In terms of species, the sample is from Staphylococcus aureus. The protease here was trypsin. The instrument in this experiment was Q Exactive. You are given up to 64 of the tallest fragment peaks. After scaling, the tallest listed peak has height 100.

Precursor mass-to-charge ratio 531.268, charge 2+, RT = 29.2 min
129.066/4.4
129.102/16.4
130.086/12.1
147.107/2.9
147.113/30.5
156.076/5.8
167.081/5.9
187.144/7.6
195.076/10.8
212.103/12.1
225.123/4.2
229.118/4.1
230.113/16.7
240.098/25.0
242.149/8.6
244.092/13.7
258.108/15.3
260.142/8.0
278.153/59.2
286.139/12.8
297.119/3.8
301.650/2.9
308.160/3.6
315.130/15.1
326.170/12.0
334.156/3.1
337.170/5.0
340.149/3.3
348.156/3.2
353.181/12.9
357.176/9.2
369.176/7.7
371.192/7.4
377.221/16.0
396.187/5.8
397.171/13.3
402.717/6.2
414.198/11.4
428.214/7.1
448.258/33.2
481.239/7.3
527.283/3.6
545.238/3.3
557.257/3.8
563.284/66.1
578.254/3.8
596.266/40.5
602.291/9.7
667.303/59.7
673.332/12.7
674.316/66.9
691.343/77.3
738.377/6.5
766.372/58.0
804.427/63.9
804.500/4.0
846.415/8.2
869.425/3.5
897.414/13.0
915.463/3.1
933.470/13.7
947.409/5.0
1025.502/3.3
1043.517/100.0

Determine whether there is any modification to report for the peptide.
No, none.

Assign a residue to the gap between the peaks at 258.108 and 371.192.
Peak-to-peak difference 113.084; matches leucine or isoleucine (L/I), residue mass 113.084.

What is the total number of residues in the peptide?
It has 9 residues.

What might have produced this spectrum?
1) QEIQDAVMK, probability 0.99

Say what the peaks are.
147.113 [y1], 278.153 [y2], 377.221 [y3], 448.258 [y4], 563.284 [y5], 691.343 [y6], 804.427 [y7], 402.717 [y7 2+], 933.470 [y8], 258.108 [b2], 371.192 [b3], 129.102 [y1-H2O], 130.086 [y1-NH3], 260.142 [y2-H2O], 673.332 [y6-H2O], 674.316 [y6-NH3], 337.170 [y6-H2O 2+], 915.463 [y8-H2O], 240.098 [b2-H2O], 353.181 [b3-H2O], 481.239 [b4-H2O], 596.266 [b5-H2O], 667.303 [b6-H2O], 766.372 [b7-H2O], 897.414 [b8-H2O], 230.113 [a2], 242.149 [int(IQ)], 244.092 [int(QD)], 286.139 [int(DAV)], 315.130 [int(QDA)], 357.176 [int(IQD)], 414.198 [int(QDAV)], 428.214 [int(IQDA)]